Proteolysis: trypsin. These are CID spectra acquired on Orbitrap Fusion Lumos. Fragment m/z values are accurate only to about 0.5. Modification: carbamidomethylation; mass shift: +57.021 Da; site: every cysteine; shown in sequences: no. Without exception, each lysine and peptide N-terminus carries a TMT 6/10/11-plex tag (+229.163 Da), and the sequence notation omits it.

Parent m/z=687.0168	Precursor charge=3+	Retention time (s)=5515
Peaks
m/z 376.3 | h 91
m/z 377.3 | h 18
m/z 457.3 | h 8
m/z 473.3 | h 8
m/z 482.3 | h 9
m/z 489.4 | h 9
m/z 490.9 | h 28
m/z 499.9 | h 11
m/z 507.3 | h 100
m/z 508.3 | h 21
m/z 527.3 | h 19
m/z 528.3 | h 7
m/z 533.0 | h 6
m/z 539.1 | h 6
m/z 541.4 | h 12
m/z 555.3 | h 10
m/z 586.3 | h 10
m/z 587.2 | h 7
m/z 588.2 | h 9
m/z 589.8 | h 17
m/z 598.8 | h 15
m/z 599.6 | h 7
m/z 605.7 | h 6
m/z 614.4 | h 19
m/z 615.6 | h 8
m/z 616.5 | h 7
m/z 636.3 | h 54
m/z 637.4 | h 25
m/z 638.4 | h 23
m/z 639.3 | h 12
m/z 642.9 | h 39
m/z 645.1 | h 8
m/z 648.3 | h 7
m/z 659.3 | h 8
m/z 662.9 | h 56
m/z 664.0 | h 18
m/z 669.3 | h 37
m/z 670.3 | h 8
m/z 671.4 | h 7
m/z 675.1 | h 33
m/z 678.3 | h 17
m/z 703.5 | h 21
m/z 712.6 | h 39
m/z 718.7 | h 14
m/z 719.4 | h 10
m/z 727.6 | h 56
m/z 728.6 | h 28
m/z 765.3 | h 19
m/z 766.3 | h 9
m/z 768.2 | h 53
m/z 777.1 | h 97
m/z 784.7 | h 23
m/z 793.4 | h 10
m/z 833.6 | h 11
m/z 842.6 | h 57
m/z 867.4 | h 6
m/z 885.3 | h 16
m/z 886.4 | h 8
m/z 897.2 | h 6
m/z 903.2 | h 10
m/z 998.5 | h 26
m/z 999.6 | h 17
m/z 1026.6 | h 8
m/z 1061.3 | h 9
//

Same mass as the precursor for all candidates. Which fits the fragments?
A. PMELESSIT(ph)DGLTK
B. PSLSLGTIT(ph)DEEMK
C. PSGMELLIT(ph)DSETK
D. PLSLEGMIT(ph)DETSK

Answer: B
The b and y ion matches total 4 for A, 13 for B, 1 for C and 2 for D.

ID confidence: confident, 98%
Labelled peaks: 376.3 = y1, 377.3 = y1 13C, 490.9 = b8-H2O++, 499.9 = b8++, 507.3 = y2, 508.3 = y2 13C, 527.3 = b3, 528.3 = b3 13C, 541.4 = b9-H3PO4++, 598.8 = b10-H3PO4++, 614.4 = b4, 615.6 = b4 13C, 636.3 = y3, 637.4 = y3 13C, 703.5 = b11-H2O++, 712.6 = b11++, 727.6 = b5, 728.6 = b5 13C, 765.3 = y4, 766.3 = y4 13C, 768.2 = b12-H2O++, 777.1 = b12++, 793.4 = b13-H3PO4++, 833.6 = b13-H2O++, 842.6 = b13++, 1061.3 = y6